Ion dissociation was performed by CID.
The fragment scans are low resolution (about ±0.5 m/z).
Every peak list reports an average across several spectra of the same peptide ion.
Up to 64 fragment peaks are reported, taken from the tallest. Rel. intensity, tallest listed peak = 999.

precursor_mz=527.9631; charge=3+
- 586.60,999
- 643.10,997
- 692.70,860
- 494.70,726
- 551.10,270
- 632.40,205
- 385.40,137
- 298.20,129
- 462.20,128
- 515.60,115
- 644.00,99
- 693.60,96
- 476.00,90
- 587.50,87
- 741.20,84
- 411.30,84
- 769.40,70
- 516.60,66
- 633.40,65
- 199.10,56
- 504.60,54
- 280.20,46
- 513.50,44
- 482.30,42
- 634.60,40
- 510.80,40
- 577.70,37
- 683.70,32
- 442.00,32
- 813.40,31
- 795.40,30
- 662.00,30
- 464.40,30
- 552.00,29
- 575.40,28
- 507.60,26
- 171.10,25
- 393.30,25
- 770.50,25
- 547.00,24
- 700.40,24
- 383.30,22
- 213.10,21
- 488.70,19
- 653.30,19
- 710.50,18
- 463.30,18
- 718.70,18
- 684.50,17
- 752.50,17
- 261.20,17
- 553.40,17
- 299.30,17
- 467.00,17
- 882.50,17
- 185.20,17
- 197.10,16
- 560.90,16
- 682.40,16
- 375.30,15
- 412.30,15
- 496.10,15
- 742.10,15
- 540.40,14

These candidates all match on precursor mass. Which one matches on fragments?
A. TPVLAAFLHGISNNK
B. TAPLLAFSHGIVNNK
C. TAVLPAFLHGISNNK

A (TPVLAAFLHGISNNK). Matched fragment ions of the b and y series: 26 for A, 8 for B and 20 for C.

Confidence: 99%
Fragment ions:
462.20 → y(4)+
575.40 → y(5)+
632.40 → y(6)+
769.40 → y(7)+
385.40 → y(7)++
882.50 → y(8)+
515.60 → y(9)++
551.10 → y(10)++
586.60 → y(11)++
643.10 → y(12)++
692.70 → y(13)++
741.20 → y(14)++
494.70 → y(14)+++
199.10 → b(2)+
298.20 → b(3)+
411.30 → b(4)+
482.30 → b(5)+
700.40 → b(7)+
813.40 → b(8)+
476.00 → b(9)++
280.20 → b(3)-H2O+
393.30 → b(4)-H2O+
171.10 → a(2)+
383.30 → a(4)+
412.30 → b(4)+ isotope
463.30 → y(4)+ isotope
633.40 → y(6)+ isotope
770.50 → y(7)+ isotope